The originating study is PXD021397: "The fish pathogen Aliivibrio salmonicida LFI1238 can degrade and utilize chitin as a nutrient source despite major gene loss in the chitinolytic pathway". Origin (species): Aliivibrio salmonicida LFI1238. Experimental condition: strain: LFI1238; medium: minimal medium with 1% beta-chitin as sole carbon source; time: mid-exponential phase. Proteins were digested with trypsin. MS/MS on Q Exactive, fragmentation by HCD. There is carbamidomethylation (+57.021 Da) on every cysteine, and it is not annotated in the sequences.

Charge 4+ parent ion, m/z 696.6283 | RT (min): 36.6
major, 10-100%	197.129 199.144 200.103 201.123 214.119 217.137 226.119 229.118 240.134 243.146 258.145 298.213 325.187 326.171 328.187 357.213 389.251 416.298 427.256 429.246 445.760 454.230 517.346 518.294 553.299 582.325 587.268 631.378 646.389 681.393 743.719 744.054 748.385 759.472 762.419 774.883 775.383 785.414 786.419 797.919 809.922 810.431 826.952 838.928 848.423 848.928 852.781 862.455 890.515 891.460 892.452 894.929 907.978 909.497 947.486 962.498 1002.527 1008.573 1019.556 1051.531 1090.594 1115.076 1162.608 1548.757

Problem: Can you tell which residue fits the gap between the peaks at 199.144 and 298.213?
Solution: Difference 99.069, in line with valine (V) (residue mass 99.068).

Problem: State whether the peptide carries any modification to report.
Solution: No, none.

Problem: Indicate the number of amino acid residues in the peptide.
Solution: Length: 24 residues.

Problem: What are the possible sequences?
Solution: {"VVVEKPQVEVKDEDVAEMLETLRK": 0.99}

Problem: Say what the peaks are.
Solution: 199.144 b2; 201.123 internal VE-CO; 226.119 internal PQ; 229.118 internal VE; 240.134 internal EK-H2O; 258.145 internal EK; 298.213 b3; 325.187 internal PQV; 328.187 internal VVE; 357.213 internal VEK; 416.298 y3; 427.256 b4; 445.760 y7²⁺; 454.230 internal PQVE; 517.346 y4; 553.299 internal PQVEV; 646.389 y5; 681.393 internal PQVEVK; 743.719 y19³⁺; 744.054 y19³⁺+i; 759.472 y6; 774.883 y13²⁺; 775.383 y13²⁺+i; 786.419 y20³⁺; 797.919 b14²⁺; 838.928 y14²⁺; 862.455 y22³⁺; 890.515 y7; 947.486 b17²⁺; 1002.527 y17²⁺; 1008.573 b9; 1019.556 y8; 1090.594 y9; 1115.076 y19²⁺; 1548.757 y13

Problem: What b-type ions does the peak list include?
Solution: b2, b3, b4, b9, b14 and b17.

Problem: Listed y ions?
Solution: y3, y4, y5, y6, y7, y8, y9, y13, y14, y17, y19, y20 and y22.